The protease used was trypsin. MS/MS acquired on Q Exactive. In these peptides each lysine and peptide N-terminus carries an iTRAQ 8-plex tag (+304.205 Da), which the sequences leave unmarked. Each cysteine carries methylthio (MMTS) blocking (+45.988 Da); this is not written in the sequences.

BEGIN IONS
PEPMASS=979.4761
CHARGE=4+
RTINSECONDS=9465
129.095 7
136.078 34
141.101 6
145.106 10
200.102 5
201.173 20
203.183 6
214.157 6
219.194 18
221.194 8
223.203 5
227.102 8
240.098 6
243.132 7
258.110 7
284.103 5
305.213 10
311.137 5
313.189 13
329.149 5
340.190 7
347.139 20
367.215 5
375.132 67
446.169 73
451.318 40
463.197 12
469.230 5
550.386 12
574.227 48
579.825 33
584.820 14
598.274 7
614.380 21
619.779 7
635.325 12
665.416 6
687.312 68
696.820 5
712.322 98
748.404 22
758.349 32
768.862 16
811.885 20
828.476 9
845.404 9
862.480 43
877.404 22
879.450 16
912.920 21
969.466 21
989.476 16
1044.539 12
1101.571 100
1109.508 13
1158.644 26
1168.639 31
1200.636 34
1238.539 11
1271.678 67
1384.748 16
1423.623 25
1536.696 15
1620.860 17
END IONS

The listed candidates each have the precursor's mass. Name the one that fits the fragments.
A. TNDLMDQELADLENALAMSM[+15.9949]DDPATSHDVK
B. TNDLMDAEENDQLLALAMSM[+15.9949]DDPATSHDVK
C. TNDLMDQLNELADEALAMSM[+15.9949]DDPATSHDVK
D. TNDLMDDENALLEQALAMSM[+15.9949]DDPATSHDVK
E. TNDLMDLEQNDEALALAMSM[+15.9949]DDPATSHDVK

D, i.e. TNDLMDDENALLEQALAMSM[+15.9949]DDPATSHDVK.

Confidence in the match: good
Alternative assignments: TNDLMDDENALLEQALAM[+15.9949]SMDDPATSHDVK (speculative)
Interpreted peaks for the leading candidate: y1 at 451.318, y2 at 550.386, y3 at 665.416, y8 at 1158.644, y8^2+ at 579.825, y12^2+ at 811.885, y13^2+ at 877.404, y14^2+ at 912.920, y15^2+ at 969.466, b3 at 635.325, b4 at 748.404, b5 at 879.450, b7 at 1109.508, b8 at 1238.539, b10 at 1423.623, b11 at 1536.696, y13-64^2+ at 845.404, int QAL at 313.189, intact tag at 305.213